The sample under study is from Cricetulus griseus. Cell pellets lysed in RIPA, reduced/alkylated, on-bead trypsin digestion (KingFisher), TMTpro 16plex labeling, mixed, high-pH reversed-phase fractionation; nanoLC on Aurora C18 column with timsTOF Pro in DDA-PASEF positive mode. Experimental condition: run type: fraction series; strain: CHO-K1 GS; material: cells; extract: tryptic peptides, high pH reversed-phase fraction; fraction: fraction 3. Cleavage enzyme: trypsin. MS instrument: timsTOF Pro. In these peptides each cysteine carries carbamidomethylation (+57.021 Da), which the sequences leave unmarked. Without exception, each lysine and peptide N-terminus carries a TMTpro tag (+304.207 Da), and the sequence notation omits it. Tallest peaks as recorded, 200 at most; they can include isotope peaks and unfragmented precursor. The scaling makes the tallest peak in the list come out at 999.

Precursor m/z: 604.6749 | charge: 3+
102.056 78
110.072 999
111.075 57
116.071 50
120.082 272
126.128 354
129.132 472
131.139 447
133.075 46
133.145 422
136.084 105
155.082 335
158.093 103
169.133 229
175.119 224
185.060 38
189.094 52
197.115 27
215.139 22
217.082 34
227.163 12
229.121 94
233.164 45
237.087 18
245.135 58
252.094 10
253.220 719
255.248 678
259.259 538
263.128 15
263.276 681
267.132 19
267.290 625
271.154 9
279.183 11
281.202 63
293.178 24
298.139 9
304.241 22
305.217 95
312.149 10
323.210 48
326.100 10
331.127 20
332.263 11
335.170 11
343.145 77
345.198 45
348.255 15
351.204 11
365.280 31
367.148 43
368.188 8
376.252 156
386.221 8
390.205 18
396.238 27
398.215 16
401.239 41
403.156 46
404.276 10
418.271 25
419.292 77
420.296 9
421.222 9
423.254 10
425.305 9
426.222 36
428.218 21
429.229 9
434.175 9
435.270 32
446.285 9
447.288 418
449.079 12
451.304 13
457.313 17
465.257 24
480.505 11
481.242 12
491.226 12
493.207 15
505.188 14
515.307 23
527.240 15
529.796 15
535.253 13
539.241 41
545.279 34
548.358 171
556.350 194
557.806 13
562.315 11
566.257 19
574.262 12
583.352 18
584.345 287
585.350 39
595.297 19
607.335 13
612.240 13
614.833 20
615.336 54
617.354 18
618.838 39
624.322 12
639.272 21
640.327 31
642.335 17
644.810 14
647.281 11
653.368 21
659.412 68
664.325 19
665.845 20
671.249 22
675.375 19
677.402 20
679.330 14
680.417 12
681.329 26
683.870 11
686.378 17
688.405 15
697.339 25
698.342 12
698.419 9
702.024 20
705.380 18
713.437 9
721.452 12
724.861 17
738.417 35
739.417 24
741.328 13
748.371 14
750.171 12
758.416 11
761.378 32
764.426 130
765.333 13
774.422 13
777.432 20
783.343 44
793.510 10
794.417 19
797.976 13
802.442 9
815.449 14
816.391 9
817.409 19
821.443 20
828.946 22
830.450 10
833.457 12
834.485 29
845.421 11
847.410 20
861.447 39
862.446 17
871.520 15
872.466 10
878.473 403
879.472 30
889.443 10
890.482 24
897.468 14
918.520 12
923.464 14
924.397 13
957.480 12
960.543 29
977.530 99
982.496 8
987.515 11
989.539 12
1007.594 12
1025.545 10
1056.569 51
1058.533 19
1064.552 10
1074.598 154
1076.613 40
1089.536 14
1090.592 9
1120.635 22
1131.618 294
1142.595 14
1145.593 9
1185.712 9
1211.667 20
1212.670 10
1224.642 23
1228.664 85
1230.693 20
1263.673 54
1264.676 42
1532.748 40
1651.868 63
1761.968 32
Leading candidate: AAHPGPVNSELFLR 99%
Modifications: only the fixed ones
Share of listed intensity explained: 49%
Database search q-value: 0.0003
Specificity: one end was not made by the enzyme
Stretches of unproven order: F12-L13
Ions assigned:
| m/z | ion |
|---|---|
| 102.06 | imm. E |
| 110.07 | imm. H |
| 111.08 | imm. H M+1 |
| 120.08 | imm. F |
| 126.13 | reporter |
| 129.13 | reporter |
| 131.14 | reporter |
| 133.15 | reporter |
| 155.08 | PG internal |
| 158.09 | y1-NH3 |
| 175.12 | y1 |
| 217.08 | SE internal |
| 331.13 | NSE internal |
| 348.26 | a1 |
| 351.20 | PGPV internal |
| 376.25 | b1 |
| 390.21 | ELF internal |
| 419.29 | a2 |
| 420.30 | a2 M+1 |
| 435.27 | y3 |
| 447.29 | b2 |
| 548.36 | y4 |
| 556.35 | a3 |
| 557.81 | y10-NH3++ |
| 584.35 | b3 |
| 585.35 | b3 M+1 |
| 614.83 | y11++ |
| 624.32 | b10-NH3++ |
| 640.33 | PVNSEL internal |
| 677.40 | y5 |
| 738.42 | b5 |
| 739.42 | b5 M+1 |
| 764.43 | y6 |
| 861.45 | y7-NH3 |
| 862.45 | y7-NH3 M+1 |
| 878.47 | y7 |
| 879.47 | y7 M+1 |
| 977.53 | y8 |
| 1056.57 | y9-H2O |
| 1074.60 | y9 |
| 1131.62 | y10 |
| 1228.66 | y11 |